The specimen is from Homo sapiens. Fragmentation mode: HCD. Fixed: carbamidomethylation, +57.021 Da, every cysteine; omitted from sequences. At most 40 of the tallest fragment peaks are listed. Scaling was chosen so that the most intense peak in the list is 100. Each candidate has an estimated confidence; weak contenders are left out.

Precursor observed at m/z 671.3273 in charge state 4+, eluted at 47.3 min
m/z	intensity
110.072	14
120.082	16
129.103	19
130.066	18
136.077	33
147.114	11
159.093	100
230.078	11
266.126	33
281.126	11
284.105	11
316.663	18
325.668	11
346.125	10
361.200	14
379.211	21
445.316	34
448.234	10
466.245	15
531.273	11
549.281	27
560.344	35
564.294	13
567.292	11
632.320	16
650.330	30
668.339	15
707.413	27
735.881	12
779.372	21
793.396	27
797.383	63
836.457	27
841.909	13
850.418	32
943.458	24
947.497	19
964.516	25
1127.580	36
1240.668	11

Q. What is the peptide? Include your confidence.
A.
1. HQLSTTEWNDETLYQEFN(deam)GLKK [0.99]

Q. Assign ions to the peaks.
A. immonium H at 110.07; immonium F at 120.08; y1-H2O at 129.10; immonium Y at 136.08; y1 at 147.11; immonium W at 159.09; int ND at 230.08; b2 at 266.13; b6-H2O(2+) at 325.67; int DET at 346.13; b3-H2O at 361.20; b3 at 379.21; y4 at 445.32; b4-H2O at 448.23; b4 at 466.25; b5-H2O at 549.28; y5 at 560.34; y9(2+) at 564.29; b5 at 567.29; b6-H2O at 650.33; b6 at 668.34; y6 at 707.41; y12(2+) at 735.88; b7-H2O at 779.37; y13(2+) at 793.40; b7 at 797.38; y7 at 836.46; y14-NH3(2+) at 841.91; y14(2+) at 850.42; y15(2+) at 943.46; y8-NH3 at 947.50; y8 at 964.52; y9 at 1127.58; y10 at 1240.67

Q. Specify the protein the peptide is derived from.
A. Chitotriosidase-1 (CHIT1, Q13231), residues 64 to 85.

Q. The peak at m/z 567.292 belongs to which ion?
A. m/z 567.292: b5, the first 5 residues (HQLST), charge 1+.